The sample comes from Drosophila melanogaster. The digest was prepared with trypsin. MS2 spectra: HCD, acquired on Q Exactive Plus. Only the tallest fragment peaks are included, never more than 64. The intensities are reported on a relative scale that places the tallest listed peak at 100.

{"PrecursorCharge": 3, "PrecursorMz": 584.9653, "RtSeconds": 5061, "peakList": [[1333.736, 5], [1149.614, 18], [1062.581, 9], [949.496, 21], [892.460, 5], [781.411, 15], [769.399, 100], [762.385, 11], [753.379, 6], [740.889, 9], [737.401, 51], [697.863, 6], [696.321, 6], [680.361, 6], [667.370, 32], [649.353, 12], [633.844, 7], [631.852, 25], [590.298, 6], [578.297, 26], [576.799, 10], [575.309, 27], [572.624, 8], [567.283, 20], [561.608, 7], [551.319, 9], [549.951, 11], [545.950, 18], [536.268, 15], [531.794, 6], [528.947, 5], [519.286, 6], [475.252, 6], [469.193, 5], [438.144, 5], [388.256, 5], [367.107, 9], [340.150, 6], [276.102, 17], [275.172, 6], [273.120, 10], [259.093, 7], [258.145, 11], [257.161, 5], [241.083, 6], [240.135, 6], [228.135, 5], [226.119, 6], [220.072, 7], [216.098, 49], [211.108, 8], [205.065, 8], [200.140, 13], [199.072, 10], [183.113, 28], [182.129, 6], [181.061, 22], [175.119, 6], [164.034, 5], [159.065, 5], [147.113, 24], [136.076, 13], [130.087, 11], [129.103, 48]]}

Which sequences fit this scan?
SQGM(ox)ALSLGDKISSSQK
Confidence in the match: almost certain, 99%
Alternative assignments: none found

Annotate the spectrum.
147.113	y1
275.172	y2
536.268	y5
649.353	y6
949.496	y9
475.252	y9++
1062.581	y10
531.794	y10++
1149.614	y11
575.309	y11++
631.852	y12++
1333.736	y13
667.370	y13++
740.889	y14++
769.399	y15++
216.098	b2
273.120	b3
129.103	y1-H2O
130.087	y1-NH3
257.161	y2-H2O
258.145	y2-NH3
737.401	y15-CH4SO++
199.072	b2-NH3
205.065	internal GM(ox)
276.102	internal GM(ox)A

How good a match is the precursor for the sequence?
Theory gives m/z 584.9647; the error is then +1.0 ppm.

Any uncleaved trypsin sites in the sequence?
missed=1; after K11.